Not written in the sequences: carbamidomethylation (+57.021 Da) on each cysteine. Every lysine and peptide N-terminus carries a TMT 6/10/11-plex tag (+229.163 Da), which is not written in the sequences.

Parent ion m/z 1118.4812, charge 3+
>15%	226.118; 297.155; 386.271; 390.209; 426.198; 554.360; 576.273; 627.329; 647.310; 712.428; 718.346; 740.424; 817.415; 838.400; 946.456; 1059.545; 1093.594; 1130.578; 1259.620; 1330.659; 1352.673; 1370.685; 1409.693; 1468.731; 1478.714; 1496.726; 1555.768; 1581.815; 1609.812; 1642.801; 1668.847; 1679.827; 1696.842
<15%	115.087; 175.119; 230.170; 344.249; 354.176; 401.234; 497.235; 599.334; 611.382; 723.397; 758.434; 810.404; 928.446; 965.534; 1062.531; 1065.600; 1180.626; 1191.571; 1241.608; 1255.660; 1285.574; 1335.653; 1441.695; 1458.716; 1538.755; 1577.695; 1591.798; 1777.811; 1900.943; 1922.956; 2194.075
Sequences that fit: {"VSGEPQQS[+79.9663]GDGS[+79.9663]LS[+79.9663]PQAEAIEVAAGESAGR": "35%", "VS[+79.9663]GEPQQS[+79.9663]GDGS[+79.9663]LSPQAEAIEVAAGESAGR": "15%", "VS[+79.9663]GEPQQS[+79.9663]GDGSLS[+79.9663]PQAEAIEVAAGESAGR": "5%"}
The peaks do not settle the modification site.
Precursor neutral mass: 3352.422 Da
Ions assigned (first sequence): y1 (175.12); internal PQ (226.12); intact tag (230.17); internal PQA (297.16); internal PQQ (354.18); y4 (390.21); internal PQAE (426.20); internal PQAEA (497.24); y6 (576.27); y7 (647.31); y8 (718.35); y9 (817.42); y10-18 (928.45); y10 (946.46); y11 (1059.55); y12 (1130.58); y13-18 (1241.61); y13 (1259.62); y14 (1330.66); y15-17 (1441.70); y15 (1458.72); y16-17 (1538.76); y16 (1555.77)

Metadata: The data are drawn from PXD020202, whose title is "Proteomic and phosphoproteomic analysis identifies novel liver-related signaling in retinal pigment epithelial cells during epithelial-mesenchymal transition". The specimen is from Homo sapiens. The sample: strain: hiPSC-derived retinal pigment epithelium (from IMR-90 fibroblast iPSCs); material: cells. Cleaved with trypsin. Which instrument? Q Exactive. Where isotope peaks gave a fragment's charge, it was converted to its singly charged m/z.